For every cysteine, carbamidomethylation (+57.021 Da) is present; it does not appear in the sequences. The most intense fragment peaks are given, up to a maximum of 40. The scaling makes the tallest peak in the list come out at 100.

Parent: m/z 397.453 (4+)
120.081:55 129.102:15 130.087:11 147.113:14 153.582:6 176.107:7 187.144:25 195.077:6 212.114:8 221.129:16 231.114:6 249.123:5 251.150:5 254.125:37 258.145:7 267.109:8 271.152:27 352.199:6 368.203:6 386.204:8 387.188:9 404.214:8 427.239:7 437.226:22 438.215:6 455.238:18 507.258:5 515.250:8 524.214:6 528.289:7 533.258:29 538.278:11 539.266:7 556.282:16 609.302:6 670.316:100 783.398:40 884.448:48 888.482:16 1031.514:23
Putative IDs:
  NRPSTFTLHEQEK	very strong, 99%
Modifications: none | Formula: C68H107N21O23 | Share of listed intensity explained: 88% | Backbone bonds with an ion: 10 of 12
Fragment assignments:
120.081 55 imm F
129.102 15 y1-H2O
130.087 11 y1-NH3
147.113 14 y1
153.582 6 ?
176.107 7 ?
187.144 25 ?
195.077 6 ?
212.114 8 ?
221.129 16 internal TF-CO
231.114 6 internal TF-H2O
249.123 5 internal TF
251.150 5 internal LH
254.125 37 b2-NH3
258.145 7 y2-H2O
267.109 8 internal HE
271.152 27 b2
352.199 6 internal TLH
368.203 6 b3
386.204 8 y3-H2O
387.188 9 y3-NH3
404.214 8 y3
427.239 7 a4
437.226 22 b4-H2O
438.215 6 b4-NH3
455.238 18 b4
507.258 5 y8-H2O^2
515.250 8 y4-H2O
524.214 6 internal HEQE
528.289 7 a5
533.258 29 y4
538.278 11 b5-H2O
539.266 7 ?
556.282 16 b5
609.302 6 ?
670.316 100 y5
783.398 40 y6
884.448 48 y7
888.482 16 ?
1031.514 23 y8

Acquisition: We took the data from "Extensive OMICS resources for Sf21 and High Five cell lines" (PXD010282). Organisms in this study: Spodoptera frugiperda and Trichoplusia ni. Conditions of this sample: strain: High Five; material: cells; extract: tryptic peptides, high pH reversed-phase prefractionated; method: MaxQuant Andromeda peak list, HCD FTMS. Digested with trypsin. Peaks come from MaxQuant's processed lists, in which most multiply charged fragments are given as 1+.